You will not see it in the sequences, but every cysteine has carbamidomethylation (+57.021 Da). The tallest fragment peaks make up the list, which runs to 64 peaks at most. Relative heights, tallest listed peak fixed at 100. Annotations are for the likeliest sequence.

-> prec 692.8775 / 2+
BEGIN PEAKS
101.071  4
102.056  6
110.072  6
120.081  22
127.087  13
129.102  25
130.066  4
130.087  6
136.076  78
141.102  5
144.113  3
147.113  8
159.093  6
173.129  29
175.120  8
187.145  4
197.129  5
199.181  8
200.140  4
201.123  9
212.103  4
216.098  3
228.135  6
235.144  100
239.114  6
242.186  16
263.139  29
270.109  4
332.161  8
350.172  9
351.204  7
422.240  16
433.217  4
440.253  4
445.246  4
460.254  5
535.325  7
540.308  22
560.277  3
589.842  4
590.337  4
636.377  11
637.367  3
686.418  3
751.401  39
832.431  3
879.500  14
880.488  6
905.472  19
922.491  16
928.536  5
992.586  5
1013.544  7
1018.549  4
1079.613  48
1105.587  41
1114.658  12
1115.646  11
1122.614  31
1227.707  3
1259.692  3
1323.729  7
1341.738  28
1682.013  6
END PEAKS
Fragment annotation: none
Shortlist: no confident match
Neutral mass: 1383.740 Da

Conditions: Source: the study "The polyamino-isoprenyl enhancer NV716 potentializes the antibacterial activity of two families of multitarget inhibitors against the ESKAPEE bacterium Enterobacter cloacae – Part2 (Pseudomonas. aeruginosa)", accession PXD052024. The sample derives from Pseudomonas aeruginosa BWHPSA046. Enzyme used for proteolysis: trypsin. Tandem mass spectra were obtained on Q Exactive Plus. Multiply charged fragments may be listed at their singly charged m/z, since the data were charge-deconvoluted.